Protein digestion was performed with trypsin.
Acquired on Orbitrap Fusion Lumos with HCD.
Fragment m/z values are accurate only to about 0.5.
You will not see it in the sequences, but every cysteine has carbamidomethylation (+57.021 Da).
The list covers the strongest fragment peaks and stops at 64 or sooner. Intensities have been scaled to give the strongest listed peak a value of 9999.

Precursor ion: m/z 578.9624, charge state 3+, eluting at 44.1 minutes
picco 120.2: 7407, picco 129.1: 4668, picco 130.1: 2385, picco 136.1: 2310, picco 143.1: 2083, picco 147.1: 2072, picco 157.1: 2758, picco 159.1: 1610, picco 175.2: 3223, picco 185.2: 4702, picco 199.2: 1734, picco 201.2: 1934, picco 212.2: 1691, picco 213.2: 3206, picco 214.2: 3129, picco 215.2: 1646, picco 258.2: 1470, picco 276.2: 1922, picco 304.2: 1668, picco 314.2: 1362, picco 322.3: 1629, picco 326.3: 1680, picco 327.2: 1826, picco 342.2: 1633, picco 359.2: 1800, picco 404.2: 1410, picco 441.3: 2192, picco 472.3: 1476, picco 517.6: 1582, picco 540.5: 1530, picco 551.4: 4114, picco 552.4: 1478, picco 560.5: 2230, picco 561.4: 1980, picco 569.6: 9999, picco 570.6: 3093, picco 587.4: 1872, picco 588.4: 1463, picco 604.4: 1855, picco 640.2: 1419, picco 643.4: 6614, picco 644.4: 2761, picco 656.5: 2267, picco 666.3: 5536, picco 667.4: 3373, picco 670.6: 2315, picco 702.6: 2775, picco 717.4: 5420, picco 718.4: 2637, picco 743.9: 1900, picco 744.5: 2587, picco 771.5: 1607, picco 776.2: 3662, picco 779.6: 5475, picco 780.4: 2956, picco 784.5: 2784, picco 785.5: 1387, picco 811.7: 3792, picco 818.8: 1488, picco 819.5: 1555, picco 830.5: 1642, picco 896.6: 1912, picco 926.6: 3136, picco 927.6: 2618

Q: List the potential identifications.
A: IAFM[+15.9949]QDELKPLEER (prob. 0.99)

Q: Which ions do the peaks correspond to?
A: 120.2 = imm F, 643.4 = y5, 185.2 = b2, 811.7 = y13 2+, 776.2 = y12 2+, 175.2 = y1, 702.6 = y11 2+, 644.4 = y5 M+1, 157.1 = a2 or y1-H2O, 304.2 = y2 or a3, 322.3 = y5 2+, 771.5 = y6, 314.2 = b3-H2O

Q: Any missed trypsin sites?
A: The peptide contains none.